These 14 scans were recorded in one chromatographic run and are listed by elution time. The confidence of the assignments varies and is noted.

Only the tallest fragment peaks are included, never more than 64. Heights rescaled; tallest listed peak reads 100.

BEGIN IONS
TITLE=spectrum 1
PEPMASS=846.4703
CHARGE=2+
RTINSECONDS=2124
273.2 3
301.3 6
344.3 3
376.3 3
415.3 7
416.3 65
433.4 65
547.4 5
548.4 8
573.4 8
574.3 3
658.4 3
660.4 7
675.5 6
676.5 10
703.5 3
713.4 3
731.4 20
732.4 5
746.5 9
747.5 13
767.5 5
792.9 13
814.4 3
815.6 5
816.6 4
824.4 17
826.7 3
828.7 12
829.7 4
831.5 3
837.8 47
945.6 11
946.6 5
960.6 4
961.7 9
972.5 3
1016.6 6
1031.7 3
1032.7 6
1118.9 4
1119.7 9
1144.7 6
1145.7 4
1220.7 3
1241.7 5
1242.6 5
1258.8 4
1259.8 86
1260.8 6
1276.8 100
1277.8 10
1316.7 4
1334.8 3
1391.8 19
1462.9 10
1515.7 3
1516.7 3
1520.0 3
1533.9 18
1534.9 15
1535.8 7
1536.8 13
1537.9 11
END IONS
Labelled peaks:
  273.2 a1
  301.3 b1
  376.3 y1
  415.3 b2
  433.4 y2
  548.4 y3
  573.4 b4
  574.3 b4 isotope
  658.4 y4-H2O
  660.4 b5
  676.5 y4
  703.5 a6
  713.4 b6-H2O
  731.4 b6
  732.4 b6 isotope
  747.5 y5
  831.5 y6-NH3
  837.8 parent-H2O(2+)
  945.6 b8
  946.6 b8 isotope
  961.7 y7
  1016.6 b9
  1032.7 y8
  1119.7 y9
  1144.7 b10
  1145.7 b10 isotope
  1220.7 y10
  1241.7 b11-H2O
  1242.6 b11-NH3
  1259.8 b11
  1277.8 y11
  1316.7 b12
  1391.8 y12
Leading candidate: [+229.1629]-ANGTSALTAQN[+0.9840]GK[+229.1629]
ID confidence: 0.99

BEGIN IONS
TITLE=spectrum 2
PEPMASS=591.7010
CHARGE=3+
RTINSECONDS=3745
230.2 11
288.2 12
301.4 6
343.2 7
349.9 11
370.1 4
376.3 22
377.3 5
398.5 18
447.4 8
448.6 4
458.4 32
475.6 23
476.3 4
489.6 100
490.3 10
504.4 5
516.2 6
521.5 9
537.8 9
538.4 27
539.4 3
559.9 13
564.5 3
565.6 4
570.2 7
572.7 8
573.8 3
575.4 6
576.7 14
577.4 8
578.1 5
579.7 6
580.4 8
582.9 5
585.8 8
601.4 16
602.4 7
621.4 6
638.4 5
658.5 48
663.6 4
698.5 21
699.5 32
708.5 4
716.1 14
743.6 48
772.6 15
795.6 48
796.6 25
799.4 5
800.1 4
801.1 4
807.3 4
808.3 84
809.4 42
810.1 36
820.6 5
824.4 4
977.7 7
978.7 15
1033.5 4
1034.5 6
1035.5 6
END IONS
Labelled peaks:
  301.4 y3(2+)
  343.2 b1
  349.9 y4(2+)
  376.3 y1
  377.3 y1 isotope
  398.5 y5(2+)
  458.4 b2
  489.6 b4(2+)
  504.4 y2
  538.4 b5(2+)
  585.8 parent-H2O(3+)
  601.4 y3
  602.4 y3 isotope
  621.4 b3
  658.5 y7(2+)
  698.5 y4
  699.5 b8(2+)
  716.1 y8(2+)
  795.6 y5
  796.6 y5 isotope
  978.7 b4
Leading candidate: [+229.1629]-LN[+0.9840]YK[+229.1629]PPPQK[+229.1629]
ID confidence: 0.99

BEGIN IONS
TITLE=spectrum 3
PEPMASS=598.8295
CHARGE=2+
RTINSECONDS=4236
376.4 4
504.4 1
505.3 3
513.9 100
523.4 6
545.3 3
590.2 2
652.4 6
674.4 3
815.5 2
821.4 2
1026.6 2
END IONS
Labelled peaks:
  376.4 y1
  513.9 y6(2+)
  523.4 y2
  545.3 b5
  652.4 y3
  674.4 b6
  815.5 y4
  821.4 b7
  1026.6 y6
Leading candidate: GIPNYEFK[+229.1629]
ID confidence: 0.99

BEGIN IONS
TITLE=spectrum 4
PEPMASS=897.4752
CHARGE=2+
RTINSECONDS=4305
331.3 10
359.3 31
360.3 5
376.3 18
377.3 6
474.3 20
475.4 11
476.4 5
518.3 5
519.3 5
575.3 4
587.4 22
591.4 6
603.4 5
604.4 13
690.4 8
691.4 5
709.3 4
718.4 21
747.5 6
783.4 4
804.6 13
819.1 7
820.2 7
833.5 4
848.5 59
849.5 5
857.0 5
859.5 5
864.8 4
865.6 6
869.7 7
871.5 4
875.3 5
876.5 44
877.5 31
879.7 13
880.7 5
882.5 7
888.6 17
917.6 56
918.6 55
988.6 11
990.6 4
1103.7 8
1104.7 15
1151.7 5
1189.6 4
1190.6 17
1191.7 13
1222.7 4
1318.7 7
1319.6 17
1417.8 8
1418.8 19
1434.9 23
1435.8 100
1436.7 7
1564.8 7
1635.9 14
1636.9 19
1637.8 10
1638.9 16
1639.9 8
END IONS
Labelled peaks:
  331.3 a1
  359.3 b1
  360.3 b1 isotope
  376.3 y1
  377.3 y1 isotope
  475.4 y2
  575.3 a3
  587.4 y3-NH3
  603.4 b3
  604.4 y3
  690.4 b4
  691.4 b4 isotope
  718.4 y11(2+)
  747.5 b5
  848.5 a6
  859.5 b6-NH3
  876.5 b6
  877.5 b6 isotope
  917.6 y6
  1103.7 y8
  1189.6 b9
  1190.6 y9
  1191.7 y9 isotope
  1318.7 b10
  1319.6 y10-H2O
  1434.9 y11
Leading candidate: [+229.1629]-EPFSGEPSEEVK[+229.1629] at M+1
ID confidence: 0.99

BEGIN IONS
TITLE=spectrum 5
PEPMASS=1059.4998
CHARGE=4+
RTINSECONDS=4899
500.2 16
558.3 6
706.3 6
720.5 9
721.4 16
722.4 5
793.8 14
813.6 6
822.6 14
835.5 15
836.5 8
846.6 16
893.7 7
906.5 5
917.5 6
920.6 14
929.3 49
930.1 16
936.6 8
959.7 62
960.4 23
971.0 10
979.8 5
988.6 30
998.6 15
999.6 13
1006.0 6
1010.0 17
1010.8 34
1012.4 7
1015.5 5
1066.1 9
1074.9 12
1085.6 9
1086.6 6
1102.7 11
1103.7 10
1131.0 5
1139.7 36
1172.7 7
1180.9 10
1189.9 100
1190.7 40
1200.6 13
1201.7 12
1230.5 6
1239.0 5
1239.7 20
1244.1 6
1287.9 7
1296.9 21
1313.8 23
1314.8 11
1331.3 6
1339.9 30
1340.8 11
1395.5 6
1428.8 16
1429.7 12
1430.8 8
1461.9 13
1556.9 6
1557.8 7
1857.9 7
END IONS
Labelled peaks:
  558.3 b3
  720.5 y4
  721.4 b4
  722.4 b4 isotope
  793.8 y19(3+)
  822.6 b12(2+)
  835.5 y5 or b5
  846.6 y13(2+)
  893.7 y22(3+)
  906.5 y6
  929.3 b14(2+)
  959.7 y15(2+)
  988.6 y7-NH3
  998.6 b6
  1010.0 y16(2+)
  1012.4 y25(3+)
  1074.9 y17(2+)
  1085.6 b7
  1086.6 b7 isotope
  1102.7 y8
  1103.7 y8 isotope
  1189.9 y19(2+)
  1200.6 b8
  1201.7 b8 isotope
  1239.7 y9
  1313.8 b9
  1314.8 b9 isotope
  1339.9 y22(2+)
  1428.8 b10
  1556.9 b11
  1557.8 b25-H2O(2+)
Leading candidate: [+229.1629]-QISYNYSDLDQSNVTEETPEGEEHHPVADTENK[+229.1629] at M+1
ID confidence: 0.55
Not ruled out: [+229.1629]-QISYN[+0.9840]YSDLDQSNVTEETPEGEEHHPVADTENK[+229.1629] (0.25); something else (0.20)

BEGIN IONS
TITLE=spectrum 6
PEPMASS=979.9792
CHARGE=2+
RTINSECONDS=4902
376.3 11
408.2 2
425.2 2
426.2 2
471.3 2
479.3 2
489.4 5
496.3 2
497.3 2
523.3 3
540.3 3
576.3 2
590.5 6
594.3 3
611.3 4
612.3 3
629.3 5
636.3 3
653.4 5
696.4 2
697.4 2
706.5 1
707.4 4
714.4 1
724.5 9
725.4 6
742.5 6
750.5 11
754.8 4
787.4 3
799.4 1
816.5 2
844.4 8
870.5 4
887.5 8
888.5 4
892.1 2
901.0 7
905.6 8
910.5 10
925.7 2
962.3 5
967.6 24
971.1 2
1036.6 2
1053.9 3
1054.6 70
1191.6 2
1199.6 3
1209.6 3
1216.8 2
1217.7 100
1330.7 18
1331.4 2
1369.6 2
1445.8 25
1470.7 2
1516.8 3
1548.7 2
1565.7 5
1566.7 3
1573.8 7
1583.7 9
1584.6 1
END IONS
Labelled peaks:
  376.3 y1
  489.4 y2
  496.3 b6-H2O
  497.3 b6-NH3
  590.5 y3
  611.3 b7-H2O
  629.3 b7
  724.5 b8-H2O
  742.5 b8
  750.5 y4
  787.4 y12(2+)
  844.4 y13(2+)
  887.5 b9-H2O
  892.1 y14-H2O(2+)
  901.0 y14(2+)
  905.6 b9
  910.5 y5
  967.6 y6
  1054.6 y7
  1191.6 b12-H2O
  1199.6 y8-H2O
  1209.6 b12
  1217.7 y8
  1330.7 y9
  1369.6 b13
  1445.8 y10
  1470.7 b14
  1516.8 y11
  1565.7 b15-H2O
  1573.8 y12
  1583.7 b15
  1584.6 b15 isotope
Leading candidate: ASLNGADIYSGC[+57.0215]C[+57.0215]TLK[+229.1629]
ID confidence: 0.99

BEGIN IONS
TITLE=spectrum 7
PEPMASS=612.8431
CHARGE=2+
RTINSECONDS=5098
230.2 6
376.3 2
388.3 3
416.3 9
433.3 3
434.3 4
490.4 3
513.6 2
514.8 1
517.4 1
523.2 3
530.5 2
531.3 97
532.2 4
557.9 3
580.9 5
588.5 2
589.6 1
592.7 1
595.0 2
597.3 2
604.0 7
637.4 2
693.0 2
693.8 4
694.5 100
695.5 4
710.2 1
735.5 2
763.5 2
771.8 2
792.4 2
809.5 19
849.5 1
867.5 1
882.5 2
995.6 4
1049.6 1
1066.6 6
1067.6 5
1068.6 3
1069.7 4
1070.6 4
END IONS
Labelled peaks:
  376.3 y1
  388.3 a1
  416.3 b1
  433.3 y2
  490.4 y3
  531.3 b2
  532.2 b2 isotope
  604.0 parent-H2O(2+)
  637.4 y4
  694.5 y5
  695.5 y5 isotope
  809.5 y6
Leading candidate: [+229.1629]-WN[+0.9840]GFGGK[+229.1629]
ID confidence: 0.99

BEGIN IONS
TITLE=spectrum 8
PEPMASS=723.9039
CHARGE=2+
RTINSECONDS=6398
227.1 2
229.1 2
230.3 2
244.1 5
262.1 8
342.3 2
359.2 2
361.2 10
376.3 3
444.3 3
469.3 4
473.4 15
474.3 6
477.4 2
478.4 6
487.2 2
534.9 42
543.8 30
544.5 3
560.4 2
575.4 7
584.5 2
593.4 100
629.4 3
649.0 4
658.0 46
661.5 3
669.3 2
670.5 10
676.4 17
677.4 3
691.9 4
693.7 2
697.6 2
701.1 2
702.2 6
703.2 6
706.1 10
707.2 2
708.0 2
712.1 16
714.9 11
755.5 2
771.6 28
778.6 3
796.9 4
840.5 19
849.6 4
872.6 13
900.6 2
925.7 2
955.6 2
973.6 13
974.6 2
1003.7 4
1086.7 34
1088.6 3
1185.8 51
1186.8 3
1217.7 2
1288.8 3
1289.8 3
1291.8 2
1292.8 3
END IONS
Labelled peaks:
  244.1 y2-H2O
  262.1 y2
  361.2 y3
  474.3 y4
  575.4 y5
  676.4 y6
  677.4 y6 isotope
  714.9 parent-H2O(2+)
  771.6 b6
  872.6 b7
  955.6 b8-H2O
  973.6 b8
  974.6 b8 isotope
  1086.7 b9
  1185.8 b10
  1186.8 b10 isotope
Leading candidate: [+229.1629]-AGVNTVTTLVEN
ID confidence: 0.90

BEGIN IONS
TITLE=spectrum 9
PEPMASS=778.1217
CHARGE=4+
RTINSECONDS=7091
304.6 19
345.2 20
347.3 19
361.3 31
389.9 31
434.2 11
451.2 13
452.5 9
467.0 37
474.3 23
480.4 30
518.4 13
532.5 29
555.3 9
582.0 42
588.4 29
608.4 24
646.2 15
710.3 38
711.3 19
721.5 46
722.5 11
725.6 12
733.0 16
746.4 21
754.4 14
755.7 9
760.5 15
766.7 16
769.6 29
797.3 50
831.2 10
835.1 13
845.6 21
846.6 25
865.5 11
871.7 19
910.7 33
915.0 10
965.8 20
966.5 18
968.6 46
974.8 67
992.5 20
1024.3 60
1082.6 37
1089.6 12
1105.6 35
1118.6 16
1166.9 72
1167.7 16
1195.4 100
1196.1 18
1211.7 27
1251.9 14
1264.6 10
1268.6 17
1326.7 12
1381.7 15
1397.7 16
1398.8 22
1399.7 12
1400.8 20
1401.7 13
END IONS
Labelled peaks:
  361.3 y3
  389.9 b5(2+)
  467.0 b7(2+)
  480.4 b2
  532.5 b8(2+)
  555.3 y5
  582.0 b9(2+)
  608.4 b3
  646.2 b10(2+)
  710.3 b11(2+)
  721.5 b4
  722.5 b4 isotope
  760.5 b5-H2O
  766.7 b12(2+)
  797.3 y21(3+)
  835.1 y22(3+)
  846.6 y14(2+)
  910.7 y15(2+)
  974.8 y16(2+)
  1024.3 y17(2+)
  1089.6 y18(2+)
  1166.9 y20(2+)
  1195.4 y21(2+)
  1251.9 y22(2+)
  1264.6 y10
  1400.8 b11-H2O
  1401.7 b11-H2O isotope
Leading candidate: [+229.1629]-IHQIGPGMVQQIQSVC[+57.0215]MEC[+57.0215]Q[+0.9840]GHGER
ID confidence: 0.30
Not ruled out: [+229.1629]-IHQIGPGMVQQ[+0.9840]IQSVC[+57.0215]MEC[+57.0215]QGHGER (0.30); [+229.1629]-IHQIGPGMVQ[+0.9840]QIQSVC[+57.0215]MEC[+57.0215]QGHGER (0.20); [+229.1629]-IHQIGPGMVQQIQ[+0.9840]SVC[+57.0215]MEC[+57.0215]QGHGER (0.10)
The doubt is over which residue is modified.

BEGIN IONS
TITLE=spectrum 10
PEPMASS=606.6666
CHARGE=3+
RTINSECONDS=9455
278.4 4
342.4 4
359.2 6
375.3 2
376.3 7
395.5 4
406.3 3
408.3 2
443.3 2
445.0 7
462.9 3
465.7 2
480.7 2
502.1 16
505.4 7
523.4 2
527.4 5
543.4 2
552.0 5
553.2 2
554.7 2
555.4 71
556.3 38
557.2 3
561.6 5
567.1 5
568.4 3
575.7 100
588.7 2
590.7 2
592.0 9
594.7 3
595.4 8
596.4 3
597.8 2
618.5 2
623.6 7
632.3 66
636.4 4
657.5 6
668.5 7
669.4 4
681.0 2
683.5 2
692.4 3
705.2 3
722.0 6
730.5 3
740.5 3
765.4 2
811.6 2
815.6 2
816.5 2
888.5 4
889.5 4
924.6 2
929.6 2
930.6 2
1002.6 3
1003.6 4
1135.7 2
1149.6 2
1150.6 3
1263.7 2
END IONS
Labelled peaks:
  359.2 y3
  502.1 b7(2+)
  555.4 y5
  575.7 b8(2+)
  595.4 b3
  596.4 b3 isotope
  632.3 b9(2+)
  668.5 y6
  692.4 b4
  815.6 y7
  888.5 b6
  929.6 y8
  1002.6 b7
  1149.6 b8
Leading candidate: [+229.1629]-YSDPPVNFLPVPSR at M+1
ID confidence: 0.85
Not ruled out: [+229.1629]-YSDPPVN[+0.9840]FLPVPSR (0.15)
The extra dalton could be deamidation or an isotope peak.

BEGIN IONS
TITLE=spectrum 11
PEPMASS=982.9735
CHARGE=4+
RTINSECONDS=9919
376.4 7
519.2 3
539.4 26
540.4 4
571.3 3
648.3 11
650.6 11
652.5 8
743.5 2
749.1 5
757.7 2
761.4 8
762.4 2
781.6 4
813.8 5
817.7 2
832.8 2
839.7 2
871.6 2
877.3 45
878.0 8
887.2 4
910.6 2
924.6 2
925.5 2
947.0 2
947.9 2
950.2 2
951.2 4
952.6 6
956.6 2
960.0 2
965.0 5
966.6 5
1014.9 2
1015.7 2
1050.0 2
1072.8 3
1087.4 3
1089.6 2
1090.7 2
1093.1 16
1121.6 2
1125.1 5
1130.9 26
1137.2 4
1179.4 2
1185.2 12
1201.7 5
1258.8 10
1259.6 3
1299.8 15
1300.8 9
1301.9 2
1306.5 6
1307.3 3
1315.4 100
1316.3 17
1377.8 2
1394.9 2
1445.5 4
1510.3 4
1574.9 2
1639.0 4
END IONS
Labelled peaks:
  376.4 y1
  539.4 y2
  540.4 y2 isotope
  650.6 y8(2+)
  652.5 y3
  749.1 b8(2+)
  781.6 y4
  878.0 b10-H2O(2+)
  887.2 b10(2+)
  910.6 y5
  1072.8 b13(2+)
  1121.6 b5-H2O
  1137.2 b14(2+)
  1201.7 b15(2+)
  1258.8 b16(2+)
  1299.8 y8
  1300.8 y8 isotope
  1315.4 b17(2+)
Leading candidate: [+229.1629]-MEEYK[+229.1629]DELEM[+15.9949]QQDEENLPYEEEIYK[+229.1629] at M+1
ID confidence: 0.75
Not ruled out: [+229.1629]-M[+15.9949]EEYK[+229.1629]DELEMQQDEENLPYEEEIYK[+229.1629] at M+1 (0.15)
The doubt is over which residue is modified.

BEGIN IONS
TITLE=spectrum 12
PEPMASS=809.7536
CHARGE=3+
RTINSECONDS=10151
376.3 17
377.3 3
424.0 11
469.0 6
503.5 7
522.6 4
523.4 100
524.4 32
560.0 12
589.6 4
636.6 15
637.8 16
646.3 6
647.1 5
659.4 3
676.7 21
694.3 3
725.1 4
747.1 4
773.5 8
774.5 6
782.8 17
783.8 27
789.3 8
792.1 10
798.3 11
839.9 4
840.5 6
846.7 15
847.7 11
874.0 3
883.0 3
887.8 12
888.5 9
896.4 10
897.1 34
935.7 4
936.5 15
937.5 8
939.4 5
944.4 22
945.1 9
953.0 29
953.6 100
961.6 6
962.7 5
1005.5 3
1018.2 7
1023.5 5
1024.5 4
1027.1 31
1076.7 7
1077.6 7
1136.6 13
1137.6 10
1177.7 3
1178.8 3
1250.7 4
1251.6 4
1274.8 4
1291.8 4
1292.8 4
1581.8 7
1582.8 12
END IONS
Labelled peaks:
  376.3 y1
  377.3 y1 isotope
  424.0 y5(2+)
  523.4 y2
  524.4 y2 isotope
  560.0 b8-H2O(2+)
  589.6 y8(2+)
  636.6 y3
  646.3 y9(2+)
  659.4 b4
  676.7 b10(2+)
  725.1 b11-H2O(2+)
  773.5 b5
  839.9 b13(2+)
  846.7 y5
  887.8 b14-H2O(2+)
  896.4 b14(2+)
  936.5 b6
  937.5 b6 isotope
  953.0 b15(2+)
  961.6 y6
  1005.5 b7-H2O
  1023.5 b7
  1024.5 b7 isotope
  1076.7 y7
  1136.6 b8
  1137.6 b8 isotope
  1177.7 y8
  1250.7 b9
  1274.8 y9-NH3
  1291.8 y9
  1581.8 b12
Leading candidate: [+229.1629]-N[+0.9840]DQANYSLNTDDPLIFK[+229.1629]
ID confidence: 0.70
Not ruled out: [+229.1629]-NDQ[+0.9840]ANYSLNTDDPLIFK[+229.1629] (0.15); [+229.1629]-NDQAN[+0.9840]YSLNTDDPLIFK[+229.1629] (0.10)
The doubt is over which residue is modified.

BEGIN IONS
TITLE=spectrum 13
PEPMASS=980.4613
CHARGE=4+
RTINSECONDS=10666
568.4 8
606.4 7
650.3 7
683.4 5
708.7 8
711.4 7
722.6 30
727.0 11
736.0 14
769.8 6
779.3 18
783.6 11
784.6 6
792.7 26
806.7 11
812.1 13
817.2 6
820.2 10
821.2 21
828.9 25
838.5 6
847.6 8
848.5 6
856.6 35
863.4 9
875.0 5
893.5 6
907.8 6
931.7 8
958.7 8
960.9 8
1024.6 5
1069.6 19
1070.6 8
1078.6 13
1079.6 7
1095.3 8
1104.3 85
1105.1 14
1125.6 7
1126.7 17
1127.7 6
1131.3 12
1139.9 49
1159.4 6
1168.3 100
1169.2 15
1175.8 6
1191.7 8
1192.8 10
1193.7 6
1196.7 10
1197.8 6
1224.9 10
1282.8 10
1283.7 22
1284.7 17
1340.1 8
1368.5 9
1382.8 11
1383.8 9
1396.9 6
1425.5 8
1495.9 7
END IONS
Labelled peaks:
  568.4 b3
  606.4 y3
  683.4 b4
  711.4 y10(2+)
  736.0 b15(2+)
  812.1 b17-H2O(2+)
  821.2 b17(2+)
  847.6 b18-H2O(2+)
  856.6 b18(2+)
  863.4 y5
  1069.6 b10
  1070.6 b10 isotope
  1104.3 y17(2+)
  1126.7 b11
  1127.7 b11 isotope
  1139.9 y18(2+) or b23(2+)
  1168.3 y19(2+)
  1175.8 b24(2+)
  1224.9 y20(2+)
  1340.1 y22(2+)
  1368.5 y23(2+)
  1396.9 y24(2+)
  1425.5 y25(2+)
Leading candidate: [+229.1629]-PQLDSGGGGAGGGDDLGAPDELLAFQDEGEEQDDK[+229.1629] at M+1
ID confidence: 0.90

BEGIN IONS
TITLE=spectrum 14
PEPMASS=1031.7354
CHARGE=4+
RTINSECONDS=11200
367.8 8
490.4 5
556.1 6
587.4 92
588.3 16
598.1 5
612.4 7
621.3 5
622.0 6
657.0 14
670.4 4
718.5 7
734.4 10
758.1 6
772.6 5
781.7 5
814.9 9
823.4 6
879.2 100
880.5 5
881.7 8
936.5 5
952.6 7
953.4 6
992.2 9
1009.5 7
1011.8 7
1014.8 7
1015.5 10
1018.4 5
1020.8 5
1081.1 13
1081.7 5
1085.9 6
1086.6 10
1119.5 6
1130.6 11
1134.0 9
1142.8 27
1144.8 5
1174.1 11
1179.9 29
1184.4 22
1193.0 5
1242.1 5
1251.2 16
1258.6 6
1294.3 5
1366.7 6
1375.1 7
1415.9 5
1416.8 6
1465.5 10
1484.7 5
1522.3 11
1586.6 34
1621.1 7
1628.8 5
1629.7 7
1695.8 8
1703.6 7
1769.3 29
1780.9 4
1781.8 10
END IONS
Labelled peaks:
  367.8 y4(2+)
  490.4 y2
  556.1 b9(2+)
  587.4 y3
  588.3 y3 isotope
  598.1 y8(2+)
  621.3 b10(2+)
  657.0 b11(2+)
  734.4 y4
  758.1 b13(2+)
  814.9 b14(2+)
  879.2 b15(2+)
  952.6 y6
  992.2 b17(2+)
  1020.8 b18(2+)
  1081.7 y7
  1085.9 b19(2+)
  1134.0 b20-NH3(2+) or b20-H2O(2+)
  1142.8 b20(2+)
  1184.4 y19(2+)
  1294.3 b23(2+)
  1465.5 b26(2+)
  1586.6 b28(2+)
  1628.8 b14
  1629.7 b29(2+)
Leading candidate: [+229.1629]-ALHGEATNSMASDNQPEGMISESLDNLESMM[+15.9949]PNK[+229.1629] at M+1
ID confidence: 0.55
Not ruled out: [+229.1629]-ALHGEATNSMASDNQPEGMISESLDNLESM[+15.9949]MPNK[+229.1629] at M+1 (0.30); [+229.1629]-ALHGEATNSMASDNQPEGMISESLDN[+0.9840]LESM[+15.9949]MPNK[+229.1629] (0.05)

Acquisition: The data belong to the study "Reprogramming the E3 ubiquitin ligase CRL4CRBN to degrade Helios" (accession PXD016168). Sample from Homo sapiens. Conditions of this sample: run type: fraction series; strain: Jurkat; material: cells; health: T-cell acute lymphoblastic leukemia cell line; time: 4 hours; tmt channels: vehicle (DMSO) x3, ALV1 1 µM, ALV2 1 µM; fraction: 14. enzyme=trypsin. Note that the data were acquired on Orbitrap Fusion Lumos with CID fragmentation. Fragment tolerance: 0.5 m/z.